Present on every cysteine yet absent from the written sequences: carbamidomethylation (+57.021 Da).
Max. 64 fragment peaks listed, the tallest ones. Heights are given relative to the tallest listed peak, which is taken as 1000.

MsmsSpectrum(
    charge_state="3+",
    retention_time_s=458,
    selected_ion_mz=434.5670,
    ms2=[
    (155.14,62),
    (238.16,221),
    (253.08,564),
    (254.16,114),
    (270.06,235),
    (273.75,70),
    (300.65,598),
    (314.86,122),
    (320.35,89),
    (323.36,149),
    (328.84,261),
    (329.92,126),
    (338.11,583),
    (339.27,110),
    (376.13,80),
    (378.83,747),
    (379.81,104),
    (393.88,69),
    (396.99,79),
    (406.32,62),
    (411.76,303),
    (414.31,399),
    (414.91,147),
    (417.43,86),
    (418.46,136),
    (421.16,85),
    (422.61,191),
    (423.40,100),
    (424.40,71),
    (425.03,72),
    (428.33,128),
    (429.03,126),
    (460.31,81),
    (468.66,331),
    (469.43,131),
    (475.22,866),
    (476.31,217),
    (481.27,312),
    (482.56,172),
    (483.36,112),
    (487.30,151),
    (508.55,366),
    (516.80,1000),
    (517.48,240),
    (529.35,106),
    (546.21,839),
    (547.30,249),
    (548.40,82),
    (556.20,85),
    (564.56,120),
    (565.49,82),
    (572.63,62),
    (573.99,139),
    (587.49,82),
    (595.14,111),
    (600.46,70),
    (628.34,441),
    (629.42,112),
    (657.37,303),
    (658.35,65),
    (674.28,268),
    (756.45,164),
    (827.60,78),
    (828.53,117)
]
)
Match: LRPGGFQAHYR, secure
Modified residues: none
Formula: C59H88N20O14
Calculated mass: 1300.6789 Da
Precursor mass error: +0.2 ppm
Share of listed intensity explained: 58%
Backbone bonds with an ion: 9 of 10
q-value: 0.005
Measured neutral mass: 1300.679 Da
Residues the ladder does not order: none
Peaks accounted for: 516.80 y_9^2+, 475.22 y_3, 546.21 y_4, 378.83 b_7^2+, 338.11 y_2, 253.08 b_2-NH3, 628.34 b_6, 414.31 b_8^2+, 468.66 y_8^2+, 481.27 b_5, 674.28 y_5, 547.30 y_4 M+1, 270.06 b_2, 238.16 y_3^2+, 476.31 y_3 M+1, 756.45 b_7, 314.86 b_6^2+, 564.56 b_10^2+, 629.42 b_6 M+1, 396.99 y_10^3+, 827.60 b_8, 273.75 y_4^2+

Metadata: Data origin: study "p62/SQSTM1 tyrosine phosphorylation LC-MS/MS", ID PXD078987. Source organism: Homo sapiens. Sample details: strain: HEK293T; material: cells; genotype: Flag-p62 with kinase-dead Lck K273R overexpression; treatment: pervanadate; time: 24 h transfection, 20 min pervanadate; extract: anti-Flag immunoprecipitate, in-gel tryptic digest. Proteins were proteolysed with trypsin. Instrument = LTQ Orbitrap Elite; fragmentation = CID. Fragment tolerance: 0.5 m/z.